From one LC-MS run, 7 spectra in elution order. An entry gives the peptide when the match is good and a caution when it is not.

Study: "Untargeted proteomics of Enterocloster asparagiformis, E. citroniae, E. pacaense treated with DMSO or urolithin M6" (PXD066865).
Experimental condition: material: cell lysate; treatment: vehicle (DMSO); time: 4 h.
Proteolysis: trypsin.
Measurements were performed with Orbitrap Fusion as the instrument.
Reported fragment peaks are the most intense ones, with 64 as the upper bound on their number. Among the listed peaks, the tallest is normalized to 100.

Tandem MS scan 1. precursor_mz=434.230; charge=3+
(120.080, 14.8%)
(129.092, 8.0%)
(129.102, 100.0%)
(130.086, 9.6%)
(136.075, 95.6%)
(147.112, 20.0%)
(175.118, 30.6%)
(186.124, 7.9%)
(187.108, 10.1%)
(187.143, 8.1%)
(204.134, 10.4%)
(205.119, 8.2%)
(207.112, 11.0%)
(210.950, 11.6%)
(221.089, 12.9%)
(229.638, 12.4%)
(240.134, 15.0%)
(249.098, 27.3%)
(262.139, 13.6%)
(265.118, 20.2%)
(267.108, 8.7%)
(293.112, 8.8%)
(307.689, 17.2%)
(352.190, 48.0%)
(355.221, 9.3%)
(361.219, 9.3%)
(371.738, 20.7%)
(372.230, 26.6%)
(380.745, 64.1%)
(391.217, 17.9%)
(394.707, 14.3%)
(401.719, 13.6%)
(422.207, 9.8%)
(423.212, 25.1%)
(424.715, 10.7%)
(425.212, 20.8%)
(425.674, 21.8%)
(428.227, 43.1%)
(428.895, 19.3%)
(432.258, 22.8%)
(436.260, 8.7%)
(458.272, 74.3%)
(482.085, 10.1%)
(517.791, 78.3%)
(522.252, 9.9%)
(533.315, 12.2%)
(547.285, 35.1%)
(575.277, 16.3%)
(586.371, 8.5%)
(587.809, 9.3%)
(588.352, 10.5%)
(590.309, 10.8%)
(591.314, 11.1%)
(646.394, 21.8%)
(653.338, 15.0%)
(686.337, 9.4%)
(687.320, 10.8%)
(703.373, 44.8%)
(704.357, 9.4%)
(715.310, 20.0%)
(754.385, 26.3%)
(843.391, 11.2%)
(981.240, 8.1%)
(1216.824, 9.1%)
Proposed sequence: EHYEKPSVRR [medium, 75%]; or another sequence or form [very low, 25%]
Observed mass: 1299.668 Da
Peak annotations: 136.075 imm. Y, 175.118 y1, 249.098 b2-H2O, 267.108 b2, 307.689 y5²⁺, 371.738 y6²⁺, 391.217 y9³⁺, 428.227 prec-H2O³⁺, 436.260 y7²⁺, 517.791 y8²⁺, 687.320 b5

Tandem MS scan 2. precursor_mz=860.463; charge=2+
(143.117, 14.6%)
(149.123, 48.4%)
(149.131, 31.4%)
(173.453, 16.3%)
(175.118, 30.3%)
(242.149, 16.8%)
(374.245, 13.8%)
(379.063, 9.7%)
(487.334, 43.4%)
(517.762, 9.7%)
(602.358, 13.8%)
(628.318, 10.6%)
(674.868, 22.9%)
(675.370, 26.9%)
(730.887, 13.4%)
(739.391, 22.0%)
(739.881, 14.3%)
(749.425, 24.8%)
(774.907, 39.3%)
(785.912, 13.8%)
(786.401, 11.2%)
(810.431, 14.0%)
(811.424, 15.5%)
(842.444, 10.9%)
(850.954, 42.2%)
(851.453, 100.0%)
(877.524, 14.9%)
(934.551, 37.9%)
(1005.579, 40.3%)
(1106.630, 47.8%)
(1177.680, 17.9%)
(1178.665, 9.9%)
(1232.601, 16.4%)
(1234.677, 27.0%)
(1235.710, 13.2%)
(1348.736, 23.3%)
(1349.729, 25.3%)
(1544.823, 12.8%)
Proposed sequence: no peptide assigned
Observed mass: 1718.911 Da
Seems to contain ions of: VAAENGATAGKFDLAKR/2 at m/z 859.96, with 175.118 y1, 242.149 b3, 487.334 y4, 602.358 y5, 749.425 y6, 877.524 y7, 934.551 y8, 1005.579 y9, 1106.630 y10, 1348.736 y13

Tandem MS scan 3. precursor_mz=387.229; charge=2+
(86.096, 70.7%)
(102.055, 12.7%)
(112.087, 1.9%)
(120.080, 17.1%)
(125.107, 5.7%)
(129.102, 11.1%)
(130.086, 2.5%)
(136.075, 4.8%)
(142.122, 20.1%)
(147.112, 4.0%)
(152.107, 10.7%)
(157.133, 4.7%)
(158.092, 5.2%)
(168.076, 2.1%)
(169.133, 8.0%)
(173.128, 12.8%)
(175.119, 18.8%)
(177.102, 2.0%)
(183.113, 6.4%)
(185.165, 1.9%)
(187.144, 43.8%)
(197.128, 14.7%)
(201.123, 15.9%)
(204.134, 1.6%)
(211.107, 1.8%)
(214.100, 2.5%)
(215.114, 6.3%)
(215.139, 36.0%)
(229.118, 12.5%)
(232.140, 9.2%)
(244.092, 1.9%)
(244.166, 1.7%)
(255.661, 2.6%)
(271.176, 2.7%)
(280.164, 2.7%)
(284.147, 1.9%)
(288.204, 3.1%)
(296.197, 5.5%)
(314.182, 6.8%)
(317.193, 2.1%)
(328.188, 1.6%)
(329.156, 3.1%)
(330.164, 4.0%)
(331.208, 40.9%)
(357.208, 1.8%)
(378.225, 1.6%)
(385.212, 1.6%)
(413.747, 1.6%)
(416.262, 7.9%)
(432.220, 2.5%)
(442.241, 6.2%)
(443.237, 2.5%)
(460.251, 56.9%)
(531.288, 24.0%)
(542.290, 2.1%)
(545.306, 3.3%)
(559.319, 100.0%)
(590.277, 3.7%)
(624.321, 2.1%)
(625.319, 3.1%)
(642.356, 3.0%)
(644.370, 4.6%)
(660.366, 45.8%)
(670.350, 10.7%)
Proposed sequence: LTVEVGR [fairly high, 95%]
Backbone bonds with an ion: 6 of 6 | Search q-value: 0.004 | Observed mass: 772.443 Da
Peak annotations: 86.096 imm. L/I, 102.055 imm. E, 112.087 imm. R-NH3, 158.092 y1-NH3, 173.128 int(TV-CO), 175.119 y1, 183.113 int(TV-H2O), 187.144 a2, 197.128 b2-H2O, 201.123 int(TV), 211.107 int(VE-H2O), 215.114 y2-NH3, 215.139 b2, 229.118 int(VE), 232.140 y2, 280.164 y5²⁺, 296.197 b3-H2O, 314.182 y3-NH3, 328.188 int(VEV), 330.164 int(TVE), 331.208 y3, 378.225 prec-H2O²⁺, 442.241 y4-H2O, 460.251 y4, 542.290 y5-NH3, 559.319 y5, 642.356 y6-H2O, 660.366 y6

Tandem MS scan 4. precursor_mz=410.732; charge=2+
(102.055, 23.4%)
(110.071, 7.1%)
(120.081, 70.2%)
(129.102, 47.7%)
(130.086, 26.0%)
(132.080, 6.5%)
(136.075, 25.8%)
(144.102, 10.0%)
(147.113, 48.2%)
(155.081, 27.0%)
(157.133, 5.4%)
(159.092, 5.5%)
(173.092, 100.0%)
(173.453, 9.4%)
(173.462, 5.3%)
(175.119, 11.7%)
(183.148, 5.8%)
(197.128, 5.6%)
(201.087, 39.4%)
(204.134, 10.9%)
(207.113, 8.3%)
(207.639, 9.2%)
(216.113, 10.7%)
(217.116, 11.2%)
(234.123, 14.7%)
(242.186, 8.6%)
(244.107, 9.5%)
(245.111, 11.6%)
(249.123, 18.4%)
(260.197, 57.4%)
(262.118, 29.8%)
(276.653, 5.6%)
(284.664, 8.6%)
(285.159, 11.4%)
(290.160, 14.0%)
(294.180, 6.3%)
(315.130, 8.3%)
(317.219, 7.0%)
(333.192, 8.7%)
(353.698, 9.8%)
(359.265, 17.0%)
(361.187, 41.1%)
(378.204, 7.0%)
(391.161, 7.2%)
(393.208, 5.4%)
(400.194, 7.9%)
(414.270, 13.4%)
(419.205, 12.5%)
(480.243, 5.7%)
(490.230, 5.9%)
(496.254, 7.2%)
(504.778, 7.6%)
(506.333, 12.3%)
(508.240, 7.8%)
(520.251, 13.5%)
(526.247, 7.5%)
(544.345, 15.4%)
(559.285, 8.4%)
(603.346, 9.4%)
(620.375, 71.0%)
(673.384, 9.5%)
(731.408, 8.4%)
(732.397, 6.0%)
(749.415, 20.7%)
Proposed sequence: AENFVLK [high, 98%]
Backbone bonds with an ion: 6 of 6 | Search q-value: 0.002 | Observed mass: 819.449 Da
Peak annotations: 102.055 imm. E, 120.081 imm. F, 129.102 y1-H2O, 130.086 y1-NH3, 147.113 y1, 173.092 a2, 201.087 b2, 234.123 int(NF-CO), 242.186 y2-H2O, 260.197 y2, 262.118 int(NF), 315.130 b3, 359.265 y3, 361.187 int(NFV), 391.161 int(ENF), 490.230 int(ENFV), 506.333 y4, 603.346 y5-NH3, 620.375 y5, 731.408 y6-H2O, 732.397 y6-NH3, 749.415 y6

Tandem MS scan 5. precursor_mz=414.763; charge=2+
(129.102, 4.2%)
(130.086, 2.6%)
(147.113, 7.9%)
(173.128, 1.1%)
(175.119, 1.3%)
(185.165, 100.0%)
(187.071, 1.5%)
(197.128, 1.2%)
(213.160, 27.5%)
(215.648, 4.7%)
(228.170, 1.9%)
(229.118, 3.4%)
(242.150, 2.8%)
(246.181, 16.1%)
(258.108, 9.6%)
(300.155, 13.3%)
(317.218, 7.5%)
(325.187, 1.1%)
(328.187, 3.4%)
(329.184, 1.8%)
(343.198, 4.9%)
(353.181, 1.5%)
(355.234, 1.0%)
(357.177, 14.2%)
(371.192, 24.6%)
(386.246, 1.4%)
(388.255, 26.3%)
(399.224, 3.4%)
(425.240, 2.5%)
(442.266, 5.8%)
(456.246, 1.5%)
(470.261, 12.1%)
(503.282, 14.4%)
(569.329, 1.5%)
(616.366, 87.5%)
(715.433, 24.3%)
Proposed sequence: IVLDAAVK [high, 99%]
Backbone bonds with an ion: 7 of 7 | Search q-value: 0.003 | Observed mass: 827.511 Da
Peak annotations: 129.102 y1-H2O, 130.086 y1-NH3, 147.113 y1, 185.165 a2, 187.071 int(DA), 213.160 b2, 228.170 y2-H2O, 229.118 int(LD), 242.150 int(AAV), 246.181 y2, 258.108 int(DAA), 300.155 int(LDA), 317.218 y3, 328.187 int(VLD), 357.177 int(DAAV), 371.192 int(LDAA), 388.255 y4, 399.224 int(VLDA), 503.282 y5, 616.366 y6, 715.433 y7

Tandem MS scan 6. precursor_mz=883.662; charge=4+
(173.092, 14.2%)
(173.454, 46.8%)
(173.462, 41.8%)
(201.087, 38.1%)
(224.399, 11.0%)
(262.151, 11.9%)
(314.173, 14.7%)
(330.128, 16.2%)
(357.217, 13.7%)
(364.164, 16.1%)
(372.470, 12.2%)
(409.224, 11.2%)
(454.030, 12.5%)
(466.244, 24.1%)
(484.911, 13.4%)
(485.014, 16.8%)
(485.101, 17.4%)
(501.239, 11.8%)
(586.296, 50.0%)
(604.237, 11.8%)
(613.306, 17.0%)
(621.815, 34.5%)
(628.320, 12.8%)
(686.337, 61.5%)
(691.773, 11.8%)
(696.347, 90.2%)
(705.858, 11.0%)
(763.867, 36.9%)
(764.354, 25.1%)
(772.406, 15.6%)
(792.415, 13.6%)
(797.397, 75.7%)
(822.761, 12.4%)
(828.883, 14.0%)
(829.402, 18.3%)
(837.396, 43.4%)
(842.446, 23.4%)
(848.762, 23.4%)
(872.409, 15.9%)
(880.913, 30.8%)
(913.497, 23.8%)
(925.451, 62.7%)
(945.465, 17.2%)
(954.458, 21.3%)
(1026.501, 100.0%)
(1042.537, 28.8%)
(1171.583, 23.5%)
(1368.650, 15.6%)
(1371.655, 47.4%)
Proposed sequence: no reliable match
Observed mass: 3530.619 Da

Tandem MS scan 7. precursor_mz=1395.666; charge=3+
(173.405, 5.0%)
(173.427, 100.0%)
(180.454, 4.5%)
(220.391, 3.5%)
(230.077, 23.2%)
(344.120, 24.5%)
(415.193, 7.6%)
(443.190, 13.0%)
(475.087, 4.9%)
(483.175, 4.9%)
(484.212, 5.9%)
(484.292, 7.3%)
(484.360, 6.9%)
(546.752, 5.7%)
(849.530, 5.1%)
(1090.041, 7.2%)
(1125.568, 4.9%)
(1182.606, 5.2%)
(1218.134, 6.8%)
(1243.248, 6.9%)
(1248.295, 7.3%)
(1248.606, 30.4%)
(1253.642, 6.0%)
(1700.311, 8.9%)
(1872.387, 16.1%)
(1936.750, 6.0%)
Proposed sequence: DNNVPTFGYDANSDAVAAIAEGYGGTISQHADVQAYLTLR [low, 60%]; or another sequence or form [low, 40%]
Observed mass: 4183.976 Da
Peak annotations: 230.077 b2, 344.120 b3, 415.193 a4, 443.190 b4, 1090.041 y20²⁺, 1125.568 y21²⁺